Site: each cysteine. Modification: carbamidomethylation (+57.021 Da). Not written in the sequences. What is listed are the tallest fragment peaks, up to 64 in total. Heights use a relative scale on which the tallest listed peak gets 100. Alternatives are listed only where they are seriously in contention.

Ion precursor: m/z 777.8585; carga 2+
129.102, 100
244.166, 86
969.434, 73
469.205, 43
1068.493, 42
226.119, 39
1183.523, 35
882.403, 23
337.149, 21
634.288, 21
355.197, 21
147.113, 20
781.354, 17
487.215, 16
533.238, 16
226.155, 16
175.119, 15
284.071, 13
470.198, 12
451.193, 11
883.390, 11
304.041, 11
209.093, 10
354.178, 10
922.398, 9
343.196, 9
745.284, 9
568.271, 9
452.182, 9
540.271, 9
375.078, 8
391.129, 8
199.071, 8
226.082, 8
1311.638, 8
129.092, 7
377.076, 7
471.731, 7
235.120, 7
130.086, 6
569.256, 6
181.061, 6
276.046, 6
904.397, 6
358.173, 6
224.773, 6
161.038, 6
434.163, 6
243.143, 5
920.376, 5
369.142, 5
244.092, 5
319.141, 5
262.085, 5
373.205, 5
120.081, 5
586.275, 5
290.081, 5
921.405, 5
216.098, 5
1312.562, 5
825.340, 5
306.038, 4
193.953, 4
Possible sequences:
1. ENKDVSTFTCEPK: 99%
Mass error: -0.5 ppm
Bonds covered: 11 of 12
Protein: Pregnancy-specific beta-1-glycoprotein 7 (PSG7, Q13046)
Residues: 253-265
Precursor neutral mass: 1553.702 Da
Stretches of unproven order: E1-N2
Peak labels:
147.113,y1
244.166,y2
373.205,y3
533.238,y4
634.288,y5
781.354,y6
882.403,y7
969.434,y8
1068.493,y9
1183.523,y10
1311.638,y11
244.092,b2
487.215,b4
586.275,b5
129.102,y1-H2O
130.086,y1-NH3
226.155,y2-H2O
355.197,y3-H2O
226.082,b2-H2O
354.178,b3-H2O
469.205,b4-H2O
568.271,b5-H2O
569.256,b5-NH3
904.397,b8-NH3
216.098,a2
243.143,internal-NK
262.085,internal-TC
290.081,internal-CE
343.196,internal-KDV
358.173,internal-NKD
391.129,internal-TCE
120.081,imm(F)

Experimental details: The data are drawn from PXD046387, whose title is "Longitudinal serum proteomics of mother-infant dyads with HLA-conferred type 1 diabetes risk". Origin (species): Homo sapiens. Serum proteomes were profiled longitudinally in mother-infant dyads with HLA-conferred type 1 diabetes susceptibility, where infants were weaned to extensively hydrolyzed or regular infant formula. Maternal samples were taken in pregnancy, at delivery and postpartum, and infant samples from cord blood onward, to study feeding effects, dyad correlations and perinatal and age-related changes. Digestion of the proteins employed trypsin. The spectra come from Q Exactive HF, and fragmentation was by HCD.